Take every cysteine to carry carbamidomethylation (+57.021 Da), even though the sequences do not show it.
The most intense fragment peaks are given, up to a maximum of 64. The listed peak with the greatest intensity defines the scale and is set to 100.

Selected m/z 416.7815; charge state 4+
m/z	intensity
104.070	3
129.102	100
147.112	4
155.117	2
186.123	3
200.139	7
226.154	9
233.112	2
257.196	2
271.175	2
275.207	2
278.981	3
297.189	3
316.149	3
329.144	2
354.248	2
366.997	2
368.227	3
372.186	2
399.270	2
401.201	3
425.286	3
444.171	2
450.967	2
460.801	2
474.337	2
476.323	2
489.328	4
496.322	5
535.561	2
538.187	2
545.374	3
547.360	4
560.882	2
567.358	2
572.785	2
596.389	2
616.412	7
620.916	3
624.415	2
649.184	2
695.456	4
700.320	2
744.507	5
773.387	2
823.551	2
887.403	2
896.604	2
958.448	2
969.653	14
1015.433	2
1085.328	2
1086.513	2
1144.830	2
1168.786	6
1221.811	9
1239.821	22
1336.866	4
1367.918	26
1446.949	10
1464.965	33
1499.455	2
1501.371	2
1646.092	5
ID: AKPKAAKPKKAAAKKK
Confidence: 99%
Other candidates: none
Modified residues: none
Molecular formula: C76H142N24O17
Precursor error: -1.0 ppm
Protein match: Histone H1.4 (H1-4, P10412)
Precursor neutral mass: 1663.097 Da
Annotated peaks: y1-18 (129.102) | y1 (147.112) | b2 (200.139) | y2-18 (257.196) | int(KAA) (271.175) | y2 (275.207) | b3 (297.189) | int(KPK) (354.248) | y14^4 (366.997) | int(PKAA) (368.227) | int(KAAK) (399.270) | b4 (425.286) | b9^2 (460.801) | y4 (474.337) | b5 (496.322) | y5 (545.374) | b6 (567.358) | y6 (616.412) | b7 (695.456) | y7 (744.507) | y9 (969.653) | y11 (1168.786) | y12 (1239.821) | y13 (1367.918) | y14 (1464.965)

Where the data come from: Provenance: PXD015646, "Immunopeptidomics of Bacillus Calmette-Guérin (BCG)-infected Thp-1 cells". The study looks for mycobacterial peptides presented by HLA molecules on THP-1 macrophages infected with BCG, to find new tuberculosis vaccine antigens. HLA class I (W6/32) peptides were eluted from infected cells under several conditions (live or heat-killed BCG, with or without IFN-gamma plus anti-IL10, harvested at 1 or 7 days). Each sample was split into two HPLC fraction pools. Conditions of this sample: organism: Homo sapiens infected with Mycobacterium bovis BCG; strain: THP-1; material: macrophage-like cells (PMA-differentiated); treatment: infection with BCG-GFP; extract: HLA class I-bound peptides (W6/32 immunoprecipitation); fraction: pooled odd HPLC fractions. The experiment did not involve protease digestion of the sample. Measurements were performed with Orbitrap Fusion Lumos as the instrument.